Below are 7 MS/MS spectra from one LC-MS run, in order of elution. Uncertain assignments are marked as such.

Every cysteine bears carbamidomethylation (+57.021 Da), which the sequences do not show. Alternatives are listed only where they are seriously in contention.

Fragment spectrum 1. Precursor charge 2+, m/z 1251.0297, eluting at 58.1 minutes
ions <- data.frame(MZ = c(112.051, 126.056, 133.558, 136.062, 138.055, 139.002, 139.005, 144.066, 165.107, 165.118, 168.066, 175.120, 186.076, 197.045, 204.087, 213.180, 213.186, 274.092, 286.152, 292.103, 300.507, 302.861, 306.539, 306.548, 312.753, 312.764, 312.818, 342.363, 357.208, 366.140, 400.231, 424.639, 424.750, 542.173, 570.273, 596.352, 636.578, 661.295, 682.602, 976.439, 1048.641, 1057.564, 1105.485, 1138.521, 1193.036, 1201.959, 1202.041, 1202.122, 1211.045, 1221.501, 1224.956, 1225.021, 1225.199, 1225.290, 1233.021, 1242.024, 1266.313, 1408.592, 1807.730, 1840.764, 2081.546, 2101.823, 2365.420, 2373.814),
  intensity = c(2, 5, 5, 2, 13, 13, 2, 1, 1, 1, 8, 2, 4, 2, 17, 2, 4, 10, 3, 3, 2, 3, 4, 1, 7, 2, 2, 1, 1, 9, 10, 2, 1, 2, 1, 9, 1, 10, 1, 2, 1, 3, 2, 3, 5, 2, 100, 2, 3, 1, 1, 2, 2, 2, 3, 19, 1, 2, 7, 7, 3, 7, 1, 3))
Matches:
- REPYDSVEESSESENS(ph)PVPQR 70%
- REPYDSVEESSES(ph)ENSPVPQR 15%
Same sequence; the site is what is uncertain.
Ions assigned, assuming the first:
  1202.041 parent-H3PO4++
  1242.024 parent-H2O++
  400.231 y3
  661.295 b5
  596.352 y5
  1840.764 y16
  1807.730 b16-H3PO4
  2101.823 b18
  286.152 b2
  1408.592 b12
  976.439 b8
  175.120 y1
  1105.485 b9

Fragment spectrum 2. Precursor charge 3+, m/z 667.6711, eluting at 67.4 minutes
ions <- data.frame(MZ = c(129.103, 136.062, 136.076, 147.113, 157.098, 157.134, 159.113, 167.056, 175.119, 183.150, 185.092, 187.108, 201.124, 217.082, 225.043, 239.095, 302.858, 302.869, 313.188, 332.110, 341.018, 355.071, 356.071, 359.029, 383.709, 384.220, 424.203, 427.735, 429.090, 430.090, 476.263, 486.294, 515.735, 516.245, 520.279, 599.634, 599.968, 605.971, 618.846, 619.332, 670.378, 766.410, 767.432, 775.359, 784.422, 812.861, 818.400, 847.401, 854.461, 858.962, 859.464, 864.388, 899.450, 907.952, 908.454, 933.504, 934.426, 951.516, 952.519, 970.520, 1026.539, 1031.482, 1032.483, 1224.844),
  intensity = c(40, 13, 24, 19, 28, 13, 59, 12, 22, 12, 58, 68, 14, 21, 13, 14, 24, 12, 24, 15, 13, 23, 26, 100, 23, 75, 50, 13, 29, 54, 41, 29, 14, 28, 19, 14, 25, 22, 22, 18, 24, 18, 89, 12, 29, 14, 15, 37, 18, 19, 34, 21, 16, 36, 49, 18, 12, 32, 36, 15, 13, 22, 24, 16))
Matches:
- VSPSKS(ph)PSLSPSPPSPLEK 45%
- VSPSKSPS(ph)LSPSPPSPLEK 35%
- VSPSKSPSLS(ph)PSPPSPLEK 5%
Same sequence; the site is what is uncertain.
Ions assigned, assuming the first:
  767.432 y7
  384.220 y7++
  187.108 b2
  159.113 a2
  908.454 y17++ M+1
  476.263 y9++
  129.103 y1-H2O
  952.519 b10-H3PO4
  907.952 y17++
  859.464 y17-H3PO4++ M+1
  951.516 y9
  486.294 y4
  313.188 int(PSK)
  670.378 y6
  1032.483 b10-H2O
  858.962 y17-H3PO4++
  147.113 y1
  933.504 y9-H2O
  854.461 y8
  427.735 y8++

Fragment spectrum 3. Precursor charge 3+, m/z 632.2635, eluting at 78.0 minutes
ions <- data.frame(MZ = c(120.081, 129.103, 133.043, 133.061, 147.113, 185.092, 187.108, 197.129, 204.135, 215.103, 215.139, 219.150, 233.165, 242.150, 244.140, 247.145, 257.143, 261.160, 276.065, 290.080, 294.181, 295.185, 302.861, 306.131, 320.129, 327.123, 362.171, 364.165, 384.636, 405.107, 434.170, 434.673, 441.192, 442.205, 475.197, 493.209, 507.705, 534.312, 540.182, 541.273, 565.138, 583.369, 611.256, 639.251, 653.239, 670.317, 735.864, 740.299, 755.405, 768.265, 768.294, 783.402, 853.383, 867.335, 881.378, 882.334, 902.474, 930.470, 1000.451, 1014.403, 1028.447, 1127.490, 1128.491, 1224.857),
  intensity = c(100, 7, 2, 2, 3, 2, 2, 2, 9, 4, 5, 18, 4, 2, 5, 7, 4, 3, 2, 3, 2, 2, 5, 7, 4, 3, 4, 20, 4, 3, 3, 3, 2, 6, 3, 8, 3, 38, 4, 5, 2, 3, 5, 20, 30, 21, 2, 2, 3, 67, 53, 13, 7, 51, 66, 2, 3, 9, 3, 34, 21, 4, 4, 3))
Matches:
- RSS(ph)EVEIFVDCECGK 90%
- RS(ph)SEVEIFVDCECGK 10%
Same sequence; the site is what is uncertain.
Ions assigned, assuming the first:
  120.081 imm. F
  768.265 y6
  881.378 b7
  768.294 b6
  867.335 y7
  1014.403 y8
  653.239 y5
  670.317 b6-H3PO4
  1028.447 b8
  639.251 b5
  364.165 y3
  219.150 int(FV-CO)
  783.402 b7-H3PO4
  204.135 y2
  930.470 b8-H3PO4
  493.209 y4
  247.145 int(FV)
  129.103 y1-H2O
  853.383 a7
  442.205 b4-H3PO4
  244.140 b2
  541.273 b5-H3PO4
  611.256 a5
  320.129 b5++
  540.182 b4
  362.171 int(FVD)
  233.165 int(IF-CO)
  215.103 int(VD)
  1128.491 y9 M+1
  384.636 y6++
  1127.490 y9
  475.197 y4-H2O
  434.673 y7++ M+1
  405.107 int(DCE)
  434.170 y7++
  507.705 y8++
  290.080 int(CE)
  261.160 int(IF)
  327.123 y5++
  1000.451 a8
  147.113 y1
  740.299 a6
  276.065 int(DC)
  187.108 y2-NH3
  565.138 int(DCEC)
  441.192 b7++
  133.043 imm. C(cam)

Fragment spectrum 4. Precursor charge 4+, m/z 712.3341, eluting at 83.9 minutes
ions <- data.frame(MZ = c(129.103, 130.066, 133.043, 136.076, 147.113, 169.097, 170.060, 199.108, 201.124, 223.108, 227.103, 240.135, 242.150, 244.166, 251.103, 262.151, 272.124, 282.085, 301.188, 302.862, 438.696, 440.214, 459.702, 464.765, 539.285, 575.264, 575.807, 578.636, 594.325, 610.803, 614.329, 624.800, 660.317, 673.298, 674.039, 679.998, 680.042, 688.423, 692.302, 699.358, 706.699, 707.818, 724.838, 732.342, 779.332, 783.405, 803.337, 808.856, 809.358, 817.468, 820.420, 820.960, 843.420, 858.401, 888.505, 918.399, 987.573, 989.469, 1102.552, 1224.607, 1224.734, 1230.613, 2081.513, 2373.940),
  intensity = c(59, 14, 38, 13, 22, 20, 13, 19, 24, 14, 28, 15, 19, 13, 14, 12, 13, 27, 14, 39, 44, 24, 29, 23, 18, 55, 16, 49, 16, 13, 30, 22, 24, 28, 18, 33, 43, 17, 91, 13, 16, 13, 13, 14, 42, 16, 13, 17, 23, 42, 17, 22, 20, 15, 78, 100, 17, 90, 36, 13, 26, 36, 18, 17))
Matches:
- HPTPGSSDPLIQPSSPAVCPEPPSS(ph)PK 65%
- HPTPGSSDPLIQPSSPAVCPEPPS(ph)SPK 20%
Same sequence; the site is what is uncertain.
Ions assigned, assuming the first:
  918.399 y8
  692.302 y6
  989.469 b10
  129.103 y1-H2O
  438.696 b9++
  779.332 b8
  133.043 imm. C(cam)
  1102.552 b11
  1230.613 b12
  459.702 y8++
  673.298 y12++
  440.214 int(PTPGS)
  809.358 y15++ M+1
  147.113 y1
  539.285 int(PSSPAV)
  820.420 y8-H3PO4
  808.856 y15++
  594.325 y6-H3PO4
  272.124 int(PSS)
  803.337 y7-H2O
  244.166 y2

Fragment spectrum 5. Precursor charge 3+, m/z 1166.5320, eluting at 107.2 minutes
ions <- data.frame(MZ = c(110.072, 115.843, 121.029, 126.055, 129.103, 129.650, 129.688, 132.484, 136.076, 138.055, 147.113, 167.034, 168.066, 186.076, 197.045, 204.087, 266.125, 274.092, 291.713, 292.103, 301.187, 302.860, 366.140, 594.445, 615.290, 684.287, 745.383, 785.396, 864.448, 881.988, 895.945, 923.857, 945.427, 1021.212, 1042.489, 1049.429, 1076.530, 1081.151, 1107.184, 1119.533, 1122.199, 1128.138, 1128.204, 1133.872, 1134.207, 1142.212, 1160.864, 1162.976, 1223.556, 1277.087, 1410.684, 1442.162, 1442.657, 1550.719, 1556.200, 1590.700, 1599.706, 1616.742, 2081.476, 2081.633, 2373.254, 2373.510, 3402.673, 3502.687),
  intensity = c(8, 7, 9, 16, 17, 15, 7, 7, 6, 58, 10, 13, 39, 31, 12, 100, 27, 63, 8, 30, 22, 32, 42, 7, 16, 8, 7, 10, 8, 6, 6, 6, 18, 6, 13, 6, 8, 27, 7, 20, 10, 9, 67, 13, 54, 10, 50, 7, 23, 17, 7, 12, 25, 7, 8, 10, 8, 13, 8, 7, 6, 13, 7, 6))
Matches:
- HQSYVGLCPPLEETETS(ph)PTKSPDSLEFSPGK 50%
- HQSYVGLCPPLEETET(ph)SPTKSPDSLEFSPGK 15%
- HQSYVGLCPPLEETETSPTKS(ph)PDSLEFSPGK 10%
- HQSYVGLCPPLEET(ph)ETSPTKSPDSLEFSPGK 10%
Same sequence; the site is what is uncertain.
Ions assigned, assuming the first:
  1160.864 parent-NH3+++
  266.125 b2
  1442.657 y26++ M+1
  301.187 y3
  945.427 b8
  1277.087 y23++
  129.103 y1-H2O
  615.290 b5
  1616.742 y29++
  1042.489 b9
  1133.872 parent-H3PO4+++
  1442.162 y26++
  785.396 b7
  147.113 y1
  1590.700 b28-NH3++
  1076.530 y10
  110.072 imm. H
  864.448 y8
  745.383 y14++
  136.076 imm. Y

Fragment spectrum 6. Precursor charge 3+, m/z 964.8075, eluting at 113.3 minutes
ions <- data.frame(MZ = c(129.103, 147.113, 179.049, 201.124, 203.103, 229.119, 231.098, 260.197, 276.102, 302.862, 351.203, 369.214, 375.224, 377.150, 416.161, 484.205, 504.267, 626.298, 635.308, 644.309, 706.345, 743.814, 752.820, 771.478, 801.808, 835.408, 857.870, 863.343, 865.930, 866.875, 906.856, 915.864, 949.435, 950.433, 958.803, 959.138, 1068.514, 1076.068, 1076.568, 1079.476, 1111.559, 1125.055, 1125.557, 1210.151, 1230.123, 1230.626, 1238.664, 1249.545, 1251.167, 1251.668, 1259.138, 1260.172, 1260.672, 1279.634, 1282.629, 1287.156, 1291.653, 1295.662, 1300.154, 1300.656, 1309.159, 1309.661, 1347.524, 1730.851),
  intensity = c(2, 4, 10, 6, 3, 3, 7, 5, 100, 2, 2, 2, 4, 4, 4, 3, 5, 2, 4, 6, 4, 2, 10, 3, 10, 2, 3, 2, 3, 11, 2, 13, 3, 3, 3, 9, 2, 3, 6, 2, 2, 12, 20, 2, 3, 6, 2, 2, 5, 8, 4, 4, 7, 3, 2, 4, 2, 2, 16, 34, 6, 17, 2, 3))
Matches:
- TEVSSSIYFHKPRES(ph)PPLLPLGTPC 85%
Ions assigned:
  276.102 y2
  1300.656 b23-NH3++
  1125.557 b19++ M+1
  1309.661 b23++ M+1
  1300.154 b23-H2O++
  1125.055 b19++
  179.049 y1
  959.138 parent-NH3+++
  1260.672 b23-H3PO4++ M+1
  231.098 b2
  1230.626 b21++ M+1
  1076.568 b19-H3PO4++ M+1
  1309.159 b23++
  201.124 int(SI)
  644.309 y6
  377.150 y3
  1260.172 b23-H3PO4++
  416.161 y4-H2O
  1076.068 b19-H3PO4++
  1730.851 b15-H3PO4
  865.930 b15-H3PO4++
  203.103 a2
  1279.634 b11
  1230.123 b21++
  958.803 parent-H2O+++
  229.119 int(EV)
  1068.514 b18++
  369.214 int(PLGT)
  626.298 y6-H2O

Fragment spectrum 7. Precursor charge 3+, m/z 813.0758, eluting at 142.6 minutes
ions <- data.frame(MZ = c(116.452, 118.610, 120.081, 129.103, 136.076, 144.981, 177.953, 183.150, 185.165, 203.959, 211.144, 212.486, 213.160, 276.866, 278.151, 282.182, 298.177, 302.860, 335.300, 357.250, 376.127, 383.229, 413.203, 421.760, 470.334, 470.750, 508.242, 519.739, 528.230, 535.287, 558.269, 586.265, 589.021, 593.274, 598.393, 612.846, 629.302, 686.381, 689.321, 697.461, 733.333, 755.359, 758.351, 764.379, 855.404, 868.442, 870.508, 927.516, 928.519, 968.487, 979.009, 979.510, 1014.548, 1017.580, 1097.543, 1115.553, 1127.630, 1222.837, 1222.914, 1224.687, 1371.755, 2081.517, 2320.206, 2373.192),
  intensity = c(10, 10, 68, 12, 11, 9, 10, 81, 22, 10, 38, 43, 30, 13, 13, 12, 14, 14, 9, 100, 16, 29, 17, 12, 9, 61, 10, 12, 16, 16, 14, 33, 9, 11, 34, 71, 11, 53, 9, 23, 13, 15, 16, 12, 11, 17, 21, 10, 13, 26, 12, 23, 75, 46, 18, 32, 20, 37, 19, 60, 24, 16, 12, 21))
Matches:
- VIST(ph)PPT(ph)PIFPISDDVGAIPIK 60%
- VIS(ph)TPPT(ph)PIFPISDDVGAIPIK 40%
Same sequence; the site is what is uncertain.
Ions assigned, assuming the first:
  357.250 y3
  183.150 int(PI-CO)
  1014.548 y10
  612.846 y12++
  120.081 imm. F
  1224.687 y12
  686.381 y13++
  211.144 int(PI)
  598.393 y6
  586.265 int(PPT(ph)PI)
  1115.553 b10-H3PO4
  213.160 b2
  383.229 b4-H3PO4
  968.487 b9-H3PO4
  1371.755 y13
  697.461 y7
  979.510 y18++ M+1
  185.165 a2
  1127.630 y11
  413.203 int(PISD)
  376.127 int(T(ph)PP)
  758.351 b7-H3PO4
  528.230 int(PISDD)
  298.177 int(PIS)
  733.333 int(PPT(ph)PIF)
  979.009 y18++
  129.103 y1-H2O
  282.182 b3-H2O
  855.404 b8-H3PO4
  927.516 y9
  470.334 y4

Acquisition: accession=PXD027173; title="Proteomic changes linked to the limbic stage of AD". Taxon: Homo sapiens. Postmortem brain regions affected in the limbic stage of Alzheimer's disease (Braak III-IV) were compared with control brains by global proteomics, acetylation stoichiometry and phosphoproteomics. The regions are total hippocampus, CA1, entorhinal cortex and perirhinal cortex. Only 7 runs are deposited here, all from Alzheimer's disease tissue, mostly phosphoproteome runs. Conditions of this sample: material: brain tissue, entorhinal cortex; clinical group: Alzheimer's disease (Braak stage III-IV); extract: Fe(III)-IMAC phosphopeptide enrichment. Cleaved with trypsin. The spectra come from Q Exactive HF, and fragmentation was by HCD.